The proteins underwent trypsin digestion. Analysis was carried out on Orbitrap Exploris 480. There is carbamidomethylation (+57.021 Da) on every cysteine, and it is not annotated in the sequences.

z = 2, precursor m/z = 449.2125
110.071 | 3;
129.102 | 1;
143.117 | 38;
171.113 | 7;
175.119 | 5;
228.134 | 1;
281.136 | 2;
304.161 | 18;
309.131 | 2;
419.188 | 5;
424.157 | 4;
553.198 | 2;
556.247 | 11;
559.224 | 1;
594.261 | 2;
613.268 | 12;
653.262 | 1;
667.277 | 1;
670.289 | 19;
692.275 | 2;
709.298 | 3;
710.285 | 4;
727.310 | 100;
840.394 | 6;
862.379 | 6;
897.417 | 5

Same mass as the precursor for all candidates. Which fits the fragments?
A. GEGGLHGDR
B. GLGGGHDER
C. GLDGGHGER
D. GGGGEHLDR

GLGGGHDER, choice B.

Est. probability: 99%
Peaks accounted for:
110.071 imm(H)
143.117 a2
171.113 b2
175.119 y1
228.134 b3
304.161 y2
309.131 internal-GGGH
419.188 y3
556.247 y4
594.261 b7
613.268 y5
653.262 y6-NH3
670.289 y6
709.298 y7-H2O
710.285 y7-NH3
727.310 y7
840.394 y8
897.417 p